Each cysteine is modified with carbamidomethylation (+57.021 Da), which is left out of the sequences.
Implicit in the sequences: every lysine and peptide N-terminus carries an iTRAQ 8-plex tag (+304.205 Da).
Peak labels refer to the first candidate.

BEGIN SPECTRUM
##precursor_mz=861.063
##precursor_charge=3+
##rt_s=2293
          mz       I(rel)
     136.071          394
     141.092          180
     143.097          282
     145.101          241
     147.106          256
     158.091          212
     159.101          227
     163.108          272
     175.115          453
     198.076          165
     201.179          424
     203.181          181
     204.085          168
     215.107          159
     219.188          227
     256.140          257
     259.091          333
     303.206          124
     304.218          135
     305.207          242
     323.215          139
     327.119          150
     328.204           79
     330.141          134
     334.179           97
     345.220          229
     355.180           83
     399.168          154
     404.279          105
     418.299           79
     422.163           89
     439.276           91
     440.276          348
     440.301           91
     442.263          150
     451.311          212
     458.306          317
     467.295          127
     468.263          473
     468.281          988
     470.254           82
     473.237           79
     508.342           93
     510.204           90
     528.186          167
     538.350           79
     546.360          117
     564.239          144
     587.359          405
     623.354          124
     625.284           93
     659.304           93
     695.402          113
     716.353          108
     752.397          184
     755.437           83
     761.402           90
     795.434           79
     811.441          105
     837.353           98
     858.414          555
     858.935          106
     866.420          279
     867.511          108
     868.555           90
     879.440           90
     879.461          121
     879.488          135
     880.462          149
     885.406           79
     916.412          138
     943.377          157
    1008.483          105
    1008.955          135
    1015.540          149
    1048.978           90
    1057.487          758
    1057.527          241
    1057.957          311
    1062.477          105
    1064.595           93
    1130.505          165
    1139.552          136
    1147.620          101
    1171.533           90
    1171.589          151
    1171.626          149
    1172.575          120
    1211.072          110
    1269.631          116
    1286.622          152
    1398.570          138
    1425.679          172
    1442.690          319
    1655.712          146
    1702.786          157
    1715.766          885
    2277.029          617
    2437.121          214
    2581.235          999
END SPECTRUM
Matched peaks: 158.09 is y1-NH3, 328.20 is y3-NH3, 345.22 is y3, 422.16 is internal-Q(deam)YE, 440.28 is a1, 440.30 is y4-H2O, 458.31 is y4, 468.28 is b1, 587.36 is y5, 879.46 is y7, 880.46 is b4, 1008.48 is y8, 1008.96 is y16²⁺, 1048.98 is y17-NH3²⁺, 1057.49 is y17²⁺, 1062.48 is b14²⁺, 1139.55 is b7, 1171.59 is y9, 1286.62 is y10, 1425.68 is y11-NH3, 1442.69 is y11, 1702.79 is b11, 2581.24 is parent
Candidates:
#1 YPWEGSDRDYQ(deam)YEELLGR (98%)
PTMs: deamidation on Q11
Chemical formula: C109[13C]7H165N28[15N]O38
Order not shown by the fragments: W3-E4, G5-D7, Y12-E13, L16-R18

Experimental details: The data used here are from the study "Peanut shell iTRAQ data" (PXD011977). The sample was taken from Arachis hypogaea. Recorded for this sample: run type: fraction series; material: shell; extract: high-pH reversed-phase peptide fraction; itraq channels: mixed treatment conditions. Proteolytic enzyme: trypsin. Spectrometer: TripleTOF 5600.